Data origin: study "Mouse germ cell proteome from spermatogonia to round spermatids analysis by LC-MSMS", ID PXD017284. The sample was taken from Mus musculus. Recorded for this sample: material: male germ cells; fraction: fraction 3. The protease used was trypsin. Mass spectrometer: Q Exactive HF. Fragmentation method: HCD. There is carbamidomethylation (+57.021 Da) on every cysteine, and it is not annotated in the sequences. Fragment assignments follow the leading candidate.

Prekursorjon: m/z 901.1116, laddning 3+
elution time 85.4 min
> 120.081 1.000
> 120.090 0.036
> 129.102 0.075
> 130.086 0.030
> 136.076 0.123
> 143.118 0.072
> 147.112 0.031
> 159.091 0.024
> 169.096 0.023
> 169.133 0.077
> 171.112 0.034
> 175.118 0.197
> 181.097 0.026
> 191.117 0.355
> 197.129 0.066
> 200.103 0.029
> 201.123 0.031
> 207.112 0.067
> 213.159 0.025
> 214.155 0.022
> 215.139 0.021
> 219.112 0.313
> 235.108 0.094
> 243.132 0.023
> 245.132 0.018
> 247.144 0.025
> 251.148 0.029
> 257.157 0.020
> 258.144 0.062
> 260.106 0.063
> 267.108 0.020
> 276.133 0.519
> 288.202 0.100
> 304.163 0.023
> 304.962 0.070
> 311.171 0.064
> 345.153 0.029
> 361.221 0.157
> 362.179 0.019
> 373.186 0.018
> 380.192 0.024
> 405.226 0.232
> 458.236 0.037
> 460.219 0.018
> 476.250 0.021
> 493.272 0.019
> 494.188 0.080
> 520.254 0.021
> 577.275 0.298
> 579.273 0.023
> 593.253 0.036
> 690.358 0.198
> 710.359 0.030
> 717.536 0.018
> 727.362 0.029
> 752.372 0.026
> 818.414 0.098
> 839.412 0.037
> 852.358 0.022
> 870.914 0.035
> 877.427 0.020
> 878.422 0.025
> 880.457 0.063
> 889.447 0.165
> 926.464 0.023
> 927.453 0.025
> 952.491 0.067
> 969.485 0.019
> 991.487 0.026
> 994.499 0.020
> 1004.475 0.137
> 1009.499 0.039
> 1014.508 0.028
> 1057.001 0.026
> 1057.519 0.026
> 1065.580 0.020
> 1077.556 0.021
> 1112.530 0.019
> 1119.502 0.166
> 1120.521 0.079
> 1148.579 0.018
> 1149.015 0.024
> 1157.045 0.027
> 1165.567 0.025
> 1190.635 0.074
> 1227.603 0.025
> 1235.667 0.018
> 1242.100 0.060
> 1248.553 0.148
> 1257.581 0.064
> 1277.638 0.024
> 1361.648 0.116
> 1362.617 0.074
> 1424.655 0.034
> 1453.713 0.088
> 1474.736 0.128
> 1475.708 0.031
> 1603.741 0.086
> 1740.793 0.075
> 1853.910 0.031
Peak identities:
175.118,y1+ +R
405.226,y3+ +MV
520.254,y4+ +D
577.275,y5+ +G
690.358,y6+ +L
818.414,y7+ +Q
889.447,y8+ +A
1004.475,y9+ +D
1119.502,y10+ +D
1248.553,y11+ +E
1361.648,y12+ +L
1474.736,y13+ +L
1603.741,y14+ +E
1740.793,y15+ +H
870.914,y15++
1853.910,y16+ +L
927.453,y16++
991.487,y17++ +Q
1057.001,y18++ +M
1157.045,y20++ +SL
1242.100,y22++ +GL
1277.638,y23++ +A
219.112,b2+ +FA
276.133,b3+ +G
476.250,b5+ +LS
1227.603,b11+
257.157,y2-NH3+
458.236,b5-H2O+
191.117,a2+
143.118,int(GL-CO)
171.112,int(GL)
200.103,int(AQ)
201.123,int(LS)
215.139,int(EL-CO)
243.132,int(EL)
245.132,int(LM)
251.148,int(LH)
258.144,int(GLS)
260.106,int(MQ)
267.108,int(HE)
362.179,int(LHE-H2O)
373.186,int(LMQ)
380.192,int(LHE)
460.219,int(SLMQ)
493.272,int(LHEL)
120.081,immonium F
Peptide matches: {"FAGLSLMQLHELLEDDAQLGDMVR": "99%"}
PTMs: none; Theoretical neutral mass: 2700.3251 Da; Matched intensity: 68%; Protein: Vacuolar protein sorting-associated protein 37B (Vps37b, Q8R0J7); Taxon: Mus musculus; Residues the ladder does not order: M22-V23